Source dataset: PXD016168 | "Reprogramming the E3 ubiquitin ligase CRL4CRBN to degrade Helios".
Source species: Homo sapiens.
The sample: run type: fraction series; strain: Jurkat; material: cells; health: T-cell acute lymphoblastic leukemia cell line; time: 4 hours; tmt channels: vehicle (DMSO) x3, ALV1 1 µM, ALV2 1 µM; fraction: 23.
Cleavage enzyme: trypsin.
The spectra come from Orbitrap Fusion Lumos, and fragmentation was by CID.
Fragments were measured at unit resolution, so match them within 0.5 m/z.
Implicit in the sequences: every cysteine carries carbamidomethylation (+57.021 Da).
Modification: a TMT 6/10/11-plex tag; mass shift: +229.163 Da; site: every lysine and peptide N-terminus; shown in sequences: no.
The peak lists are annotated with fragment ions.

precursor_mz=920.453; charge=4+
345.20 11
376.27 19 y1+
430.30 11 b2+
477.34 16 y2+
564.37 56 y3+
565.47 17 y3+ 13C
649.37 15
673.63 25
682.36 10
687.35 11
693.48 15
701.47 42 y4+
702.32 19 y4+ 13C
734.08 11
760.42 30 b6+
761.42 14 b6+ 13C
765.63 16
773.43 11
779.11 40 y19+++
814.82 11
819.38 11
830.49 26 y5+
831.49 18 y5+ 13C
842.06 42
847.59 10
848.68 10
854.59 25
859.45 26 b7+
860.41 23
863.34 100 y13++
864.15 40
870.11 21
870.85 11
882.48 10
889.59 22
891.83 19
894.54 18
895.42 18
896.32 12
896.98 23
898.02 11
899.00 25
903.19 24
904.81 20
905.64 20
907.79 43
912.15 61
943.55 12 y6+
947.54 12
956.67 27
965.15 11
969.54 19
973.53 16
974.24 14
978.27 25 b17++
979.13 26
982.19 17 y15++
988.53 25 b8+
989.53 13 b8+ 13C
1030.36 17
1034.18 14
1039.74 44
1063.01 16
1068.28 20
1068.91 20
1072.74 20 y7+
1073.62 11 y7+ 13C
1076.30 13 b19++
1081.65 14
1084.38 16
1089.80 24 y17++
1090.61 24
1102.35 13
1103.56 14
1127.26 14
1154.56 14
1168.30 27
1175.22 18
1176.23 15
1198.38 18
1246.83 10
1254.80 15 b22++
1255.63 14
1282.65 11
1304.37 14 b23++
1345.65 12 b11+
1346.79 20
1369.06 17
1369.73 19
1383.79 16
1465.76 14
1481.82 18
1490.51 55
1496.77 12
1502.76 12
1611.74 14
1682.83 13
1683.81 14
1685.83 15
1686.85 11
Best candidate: AEGASDVENNEGVTNHTPVNENVELEHSTK (near certain, 99%)
Modified residues: only the fixed ones
Explained intensity: 32%
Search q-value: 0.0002
Precursor neutral mass: 3677.783 Da
Residues the ladder does not order: A1-E2, G3-D6, N9-E11, G12-V13, T14-N15, H16-T17, P18-V19, N20-N22